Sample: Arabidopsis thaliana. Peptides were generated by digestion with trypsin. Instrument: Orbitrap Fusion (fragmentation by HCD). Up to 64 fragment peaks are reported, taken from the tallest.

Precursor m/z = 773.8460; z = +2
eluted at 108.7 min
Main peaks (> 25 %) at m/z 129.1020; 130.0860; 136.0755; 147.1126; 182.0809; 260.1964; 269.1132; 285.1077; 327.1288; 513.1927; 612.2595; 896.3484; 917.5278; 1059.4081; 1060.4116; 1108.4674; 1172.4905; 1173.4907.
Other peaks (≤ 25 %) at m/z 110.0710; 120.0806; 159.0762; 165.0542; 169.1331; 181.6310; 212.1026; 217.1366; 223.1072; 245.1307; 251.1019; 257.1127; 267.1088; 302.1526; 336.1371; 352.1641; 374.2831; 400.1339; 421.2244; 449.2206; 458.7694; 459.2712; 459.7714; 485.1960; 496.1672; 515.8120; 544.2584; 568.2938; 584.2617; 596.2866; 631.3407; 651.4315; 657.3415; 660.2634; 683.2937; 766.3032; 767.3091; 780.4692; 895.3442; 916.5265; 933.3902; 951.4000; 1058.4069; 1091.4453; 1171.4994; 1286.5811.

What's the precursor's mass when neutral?
1545.677 Da = 2 × (m/z − 1.00728).

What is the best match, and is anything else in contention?
LMGFFPNDGEVASY
Assignment confidence: 99%

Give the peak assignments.
182.0809 y1
269.1132 y2
513.1927 int PNDGE
1108.4674 b10
136.0755 imm(Y)
327.1288 int PND
612.2595 int PNDGEV
217.1366 a2
302.1526 b3
421.2244 a4
336.1371 int MGF
120.0806 imm(F)
568.2938 a5
245.1307 b2
352.1641 int GFF
596.2866 b5
951.4000 y9
251.1019 y2-H2O
933.3902 y9-H2O
449.2206 b4
1091.4453 b10-NH3

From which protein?
(thale cress) hypothetical protein (AT9943_LOCUS15790, A0A7G2EYR3), residues 200 to 213; the same sequence is also encoded elsewhere (other genes: 3).